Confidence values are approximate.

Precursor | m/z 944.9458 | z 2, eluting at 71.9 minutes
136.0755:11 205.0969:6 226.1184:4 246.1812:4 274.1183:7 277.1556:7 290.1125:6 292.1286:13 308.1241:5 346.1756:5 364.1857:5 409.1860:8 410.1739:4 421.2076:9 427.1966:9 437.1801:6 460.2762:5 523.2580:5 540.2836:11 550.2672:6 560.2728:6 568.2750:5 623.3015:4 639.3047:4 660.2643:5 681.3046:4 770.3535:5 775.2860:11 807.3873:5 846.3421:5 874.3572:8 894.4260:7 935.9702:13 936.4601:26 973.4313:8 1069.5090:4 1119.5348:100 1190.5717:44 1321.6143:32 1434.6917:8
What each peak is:
m/z 246.1812: y2
m/z 460.2762: y4
m/z 807.3873: y7
m/z 894.4260: y8
m/z 1119.5348: y10
m/z 560.2728: y10++
m/z 1190.5717: y11
m/z 1321.6143: y12
m/z 1434.6917: y13
m/z 205.0969: b2
m/z 292.1286: b3
m/z 568.2750: b5
m/z 770.3535: b7
m/z 274.1183: b3-H2O
m/z 437.1801: b4-H2O
m/z 550.2672: b5-H2O
m/z 681.3046: b6-H2O
m/z 540.2836: a5
m/z 226.1184: int(PQ)
m/z 277.1556: int(YL)
m/z 290.1125: int(GSY-H2O)
m/z 308.1241: int(GSY)
m/z 346.1756: int(SYL-H2O)
m/z 364.1857: int(SYL)
m/z 421.2076: int(GSYL)
m/z 660.2643: int(PQSSME)
m/z 136.0755: Y immonium
Candidate sequences: {"FGSYLMAPQSSMEDVVK": "almost certain"}
PTMs: none
Chemical formula: C83H129N19O27S2
Monoisotopic mass: 1887.8747 Da
Cleavages seen: 10 of 16
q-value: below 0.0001
Protein: Endolytic murein transglycosylase (mltG, A1B643)
Protein positions: 86-102
Taxon: Paracoccus denitrificans

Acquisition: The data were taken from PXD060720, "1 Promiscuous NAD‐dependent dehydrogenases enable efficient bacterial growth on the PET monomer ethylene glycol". Species sampled: Paracoccus denitrificans SD1. Sample conditions: material: cells. The digest was prepared with trypsin. Fragment spectra were generated by HCD and measured on Orbitrap Exploris 480.